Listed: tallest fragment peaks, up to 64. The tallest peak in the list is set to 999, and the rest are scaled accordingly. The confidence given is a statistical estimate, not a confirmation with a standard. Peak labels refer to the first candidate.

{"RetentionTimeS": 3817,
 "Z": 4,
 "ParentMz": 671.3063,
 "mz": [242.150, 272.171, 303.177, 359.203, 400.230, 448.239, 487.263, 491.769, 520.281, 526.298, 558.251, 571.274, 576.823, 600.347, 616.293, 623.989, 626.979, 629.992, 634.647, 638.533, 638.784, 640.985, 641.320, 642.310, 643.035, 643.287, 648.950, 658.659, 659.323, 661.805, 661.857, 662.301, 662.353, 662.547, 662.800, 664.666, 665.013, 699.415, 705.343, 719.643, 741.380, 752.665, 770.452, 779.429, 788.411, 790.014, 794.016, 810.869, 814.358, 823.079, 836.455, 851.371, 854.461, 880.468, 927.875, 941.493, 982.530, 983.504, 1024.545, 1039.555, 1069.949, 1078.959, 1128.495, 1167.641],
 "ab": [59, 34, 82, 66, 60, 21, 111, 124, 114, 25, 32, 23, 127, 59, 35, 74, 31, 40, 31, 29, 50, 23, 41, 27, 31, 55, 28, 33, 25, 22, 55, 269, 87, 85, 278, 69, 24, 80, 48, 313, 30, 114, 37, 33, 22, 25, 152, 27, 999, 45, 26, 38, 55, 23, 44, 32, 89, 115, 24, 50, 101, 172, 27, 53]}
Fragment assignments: 303.177 y2 | 648.950 y15³⁺ | 1078.959 y17²⁺ | 719.643 y17³⁺ | 1128.495 y18²⁺ | 752.665 y18³⁺ | 814.358 y20³⁺ | 643.035 y21⁴⁺ | 242.150 b2 | 526.298 b5 | 794.016 b20³⁺ | 1069.949 y17-H2O²⁺ | 643.287 y21⁴⁺ iso1
Top hit: IQGQVPDSLTDDREEEEHWDQR [strong]
Mods: none; Monoisotopic mass: 2681.1954 Da; Mass error: +0.3 ppm; Intensity explained: 42%; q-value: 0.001; Protein match: Histone-lysine N-methyltransferase SETD2 (Setd2, E9Q5F9); Residues the ladder does not order: G3-Q4, P6-D7, S8-D20, Q21-R22

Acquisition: The sample was taken from Mus musculus. The sample: strain: mouse embryonic stem cells; material: nuclear extract; treatment: DSSO cross-linking; extract: anti-ARID1A immunoprecipitation, high-pH reversed-phase fractionated. The peptides come from proteins digested with trypsin. Spectra were acquired by CID fragmentation; the instrument was Orbitrap Fusion Lumos.